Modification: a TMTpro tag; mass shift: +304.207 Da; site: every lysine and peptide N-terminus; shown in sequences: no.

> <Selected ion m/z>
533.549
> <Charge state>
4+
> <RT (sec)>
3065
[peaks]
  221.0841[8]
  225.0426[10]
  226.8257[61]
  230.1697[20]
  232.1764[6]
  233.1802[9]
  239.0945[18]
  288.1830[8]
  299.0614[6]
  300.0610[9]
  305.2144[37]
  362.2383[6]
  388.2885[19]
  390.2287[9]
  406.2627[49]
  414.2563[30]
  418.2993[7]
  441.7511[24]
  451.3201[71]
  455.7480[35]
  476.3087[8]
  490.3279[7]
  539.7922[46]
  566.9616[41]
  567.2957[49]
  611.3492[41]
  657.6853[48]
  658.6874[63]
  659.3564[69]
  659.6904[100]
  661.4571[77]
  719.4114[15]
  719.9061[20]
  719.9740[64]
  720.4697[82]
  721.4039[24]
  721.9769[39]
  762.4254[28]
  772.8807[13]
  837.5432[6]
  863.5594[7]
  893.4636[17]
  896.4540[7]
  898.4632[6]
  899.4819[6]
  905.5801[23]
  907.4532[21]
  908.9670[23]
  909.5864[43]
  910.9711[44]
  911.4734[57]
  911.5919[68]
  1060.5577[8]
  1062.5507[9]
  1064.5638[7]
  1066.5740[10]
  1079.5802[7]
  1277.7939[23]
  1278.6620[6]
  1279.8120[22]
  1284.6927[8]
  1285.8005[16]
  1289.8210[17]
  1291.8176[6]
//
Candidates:
- RNFGMPAPEGYRK: high
PTMs: only the fixed ones
Chemical formula: C83[13C]14H153N23[15N]4O24S
Theoretical neutral mass: 2130.1654 Da
Intensity explained: 18%
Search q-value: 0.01
Observed mass: 2130.167 Da
Residues whose order the peaks leave open: R1-N2, F3-G4, P6-A7, P8-E9, G10-R12
Interpreted peaks:
b2++	288.1830
cleaved tag	305.2144
b4++	390.2287
y4++	414.2563
y1	451.3201
b5++	455.7480
b7++	539.7922
y8++	611.3492
b4-NH3	762.4254
b5-NH3	893.4636

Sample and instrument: Protein digestion was performed with trypsin. Measured on Orbitrap Fusion Lumos.